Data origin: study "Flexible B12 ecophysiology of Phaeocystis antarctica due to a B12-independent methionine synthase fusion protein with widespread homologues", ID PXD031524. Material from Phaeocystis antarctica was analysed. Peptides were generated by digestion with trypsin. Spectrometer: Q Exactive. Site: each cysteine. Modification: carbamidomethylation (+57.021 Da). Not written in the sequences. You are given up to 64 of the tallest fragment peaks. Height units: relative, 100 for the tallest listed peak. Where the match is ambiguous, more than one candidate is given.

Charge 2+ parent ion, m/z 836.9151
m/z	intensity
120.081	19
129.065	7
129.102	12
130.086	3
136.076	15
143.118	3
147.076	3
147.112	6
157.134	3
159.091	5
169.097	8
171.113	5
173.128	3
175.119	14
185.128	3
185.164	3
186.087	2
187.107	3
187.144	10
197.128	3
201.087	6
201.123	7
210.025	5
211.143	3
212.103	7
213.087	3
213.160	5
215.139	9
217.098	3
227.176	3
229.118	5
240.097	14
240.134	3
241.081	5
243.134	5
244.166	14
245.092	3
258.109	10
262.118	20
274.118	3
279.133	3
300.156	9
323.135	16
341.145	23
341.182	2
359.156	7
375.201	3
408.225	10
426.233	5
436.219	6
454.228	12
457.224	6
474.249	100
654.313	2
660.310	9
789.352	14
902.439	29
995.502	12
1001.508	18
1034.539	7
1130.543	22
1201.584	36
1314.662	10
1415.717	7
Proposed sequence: EQTIAEVLEADPAMR
Estimated confidence: secure
Modified residues: none | Elemental formula: C70H117N19O26S | Precursor error: +1.1 ppm | Share of listed intensity explained: 68% | Cleavages seen: 10 of 14 | Organism: Phaeocystis antarctica | Observed mass: 1671.816 Da
Labelled peaks: 157.134: internal IA-CO, 169.097: internal PA, 175.119: y1, 185.128: internal IA, 185.164: internal VL-CO, 187.144: internal TI-CO, 197.128: internal TI-H2O, 201.087: internal AE, 201.123: internal EV-CO, 213.087: internal DP, 213.160: internal VL, 215.139: internal TI, 229.118: internal EV, 240.097: b2-H2O, 241.081: b2-NH3, 243.134: internal LE, 258.109: b2, 300.156: internal AEV, 341.145: b3-H2O, 359.156: b3, 454.228: b4-H2O, 457.224: y4-NH3, 474.249: y4, 654.313: b6-H2O, 660.310: y6, 789.352: y7, 902.439: y8, 995.502: b9-H2O, 1001.508: y9, 1130.543: y10, 1201.584: y11, 1314.662: y12, 1415.717: y13